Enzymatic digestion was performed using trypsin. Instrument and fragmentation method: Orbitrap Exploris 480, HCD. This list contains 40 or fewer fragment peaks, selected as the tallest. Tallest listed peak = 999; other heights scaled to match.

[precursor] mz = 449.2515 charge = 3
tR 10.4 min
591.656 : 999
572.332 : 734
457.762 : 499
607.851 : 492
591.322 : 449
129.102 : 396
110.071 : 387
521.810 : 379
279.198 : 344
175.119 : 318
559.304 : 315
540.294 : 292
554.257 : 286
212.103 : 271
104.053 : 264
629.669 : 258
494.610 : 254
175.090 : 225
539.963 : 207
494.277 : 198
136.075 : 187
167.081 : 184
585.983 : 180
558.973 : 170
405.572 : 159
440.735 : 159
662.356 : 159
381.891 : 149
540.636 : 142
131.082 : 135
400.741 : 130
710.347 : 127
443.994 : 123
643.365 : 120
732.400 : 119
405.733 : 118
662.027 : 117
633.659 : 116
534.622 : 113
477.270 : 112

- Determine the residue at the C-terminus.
  Arginine (R)

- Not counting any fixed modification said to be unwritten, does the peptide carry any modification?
  The answer is no.

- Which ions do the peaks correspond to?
  104.053  Imm-M
175.090  a2
175.119  y1
279.198  y4^2+
381.891  y10^3+
400.741  y7^2+
405.572  y11^3+
457.762  y8^2+
521.810  y9^2+
572.332  y10^2+
607.851  y11^2+

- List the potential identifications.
  MATKNGADIIRR
Est. probability: 0.99